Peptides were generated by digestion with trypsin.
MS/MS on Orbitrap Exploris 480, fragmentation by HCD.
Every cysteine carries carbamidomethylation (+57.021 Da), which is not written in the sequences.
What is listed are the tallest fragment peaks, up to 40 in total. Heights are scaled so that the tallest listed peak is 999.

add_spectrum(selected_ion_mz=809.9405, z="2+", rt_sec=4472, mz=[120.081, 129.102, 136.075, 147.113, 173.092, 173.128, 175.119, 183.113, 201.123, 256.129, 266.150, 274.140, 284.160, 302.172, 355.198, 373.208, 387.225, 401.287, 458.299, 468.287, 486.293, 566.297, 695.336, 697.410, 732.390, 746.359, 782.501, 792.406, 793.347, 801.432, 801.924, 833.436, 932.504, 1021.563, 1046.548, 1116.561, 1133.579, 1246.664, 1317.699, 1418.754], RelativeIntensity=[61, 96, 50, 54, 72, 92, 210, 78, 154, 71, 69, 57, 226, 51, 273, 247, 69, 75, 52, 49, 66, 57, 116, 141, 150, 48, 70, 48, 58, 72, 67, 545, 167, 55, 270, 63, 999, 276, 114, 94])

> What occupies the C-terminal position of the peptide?
Arginine, i.e. R.

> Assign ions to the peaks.
175.119: y1; 401.287: y3; 732.390: y6; 833.436: y7; 932.504: y8; 1046.548: y9; 1133.579: y10; 1246.664: y11; 1317.699: y12; 1418.754: y13; 201.123: b2; 302.172: b3; 373.208: b4; 486.293: b5; 1116.561: y10-NH3; 183.113: b2-H2O; 284.160: b3-H2O; 355.198: b4-H2O; 468.287: b5-H2O; 173.128: a2; 458.299: a5; 173.092: int. TA; 256.129: int. TTA-H2O; 274.140: int. TTA; 387.225: int. TTAI

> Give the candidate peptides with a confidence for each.
- VTTAISNVTSEDLLR, probability 90%

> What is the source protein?
TonB-dependent receptor (DWZ95_01205, A0A415NG43, Bacteroides intestinalis), residues 136 to 150 (shared; other genes: 2).

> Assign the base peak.
You are looking at y10 at m/z 1133.579, which corresponds to the last 10 residues (SNVTSEDLLR), charge 1+.

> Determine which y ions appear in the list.
y1, y3, y6, y7, y8, y9, y10, y11, y12 and y13.